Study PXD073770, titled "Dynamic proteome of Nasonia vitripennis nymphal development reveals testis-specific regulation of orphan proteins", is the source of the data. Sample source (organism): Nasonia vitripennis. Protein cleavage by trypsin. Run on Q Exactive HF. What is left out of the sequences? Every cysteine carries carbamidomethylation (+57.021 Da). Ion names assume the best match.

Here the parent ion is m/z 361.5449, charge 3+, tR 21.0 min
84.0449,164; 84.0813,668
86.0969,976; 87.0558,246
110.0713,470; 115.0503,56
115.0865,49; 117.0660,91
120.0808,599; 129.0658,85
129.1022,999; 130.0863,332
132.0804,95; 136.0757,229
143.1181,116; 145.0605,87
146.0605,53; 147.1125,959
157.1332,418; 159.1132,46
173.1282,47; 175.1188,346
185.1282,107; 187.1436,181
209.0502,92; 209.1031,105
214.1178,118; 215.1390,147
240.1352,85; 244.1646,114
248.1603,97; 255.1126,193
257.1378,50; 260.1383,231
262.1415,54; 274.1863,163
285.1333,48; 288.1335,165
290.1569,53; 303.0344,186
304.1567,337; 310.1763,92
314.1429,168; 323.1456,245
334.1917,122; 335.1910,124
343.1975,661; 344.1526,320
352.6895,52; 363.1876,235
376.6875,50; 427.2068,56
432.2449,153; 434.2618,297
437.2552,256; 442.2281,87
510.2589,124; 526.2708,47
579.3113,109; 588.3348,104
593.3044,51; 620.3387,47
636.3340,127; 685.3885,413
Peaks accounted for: y1 +K = 147.1125; y2 +P = 244.1646; y5 +SEK = 588.3348; y6 +P = 685.3885; y6++ = 343.1975; b2 +GG = 115.0503; b3 +V = 214.1178; y1-H2O = 129.1022; y1-NH3 = 130.0863; y6-H2O++ = 334.1917; a2 = 87.0558; internal PSEK = 442.2281; immonium E-H2O = 84.0449; immonium K-NH3 = 84.0813; immonium L/I = 86.0969
Proposed peptides:
#1 GGVAIPSEKPK (near certain)
Modifications: none
Elemental formula: C48H83N13O15
Theoretical neutral mass: 1081.6132 Da
Precursor error: -0.3 ppm
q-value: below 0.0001
Source protein: Eukaryotic translation initiation factor 3 subunit C (A0A7M7QF20)
Protein's organism: Nasonia vitripennis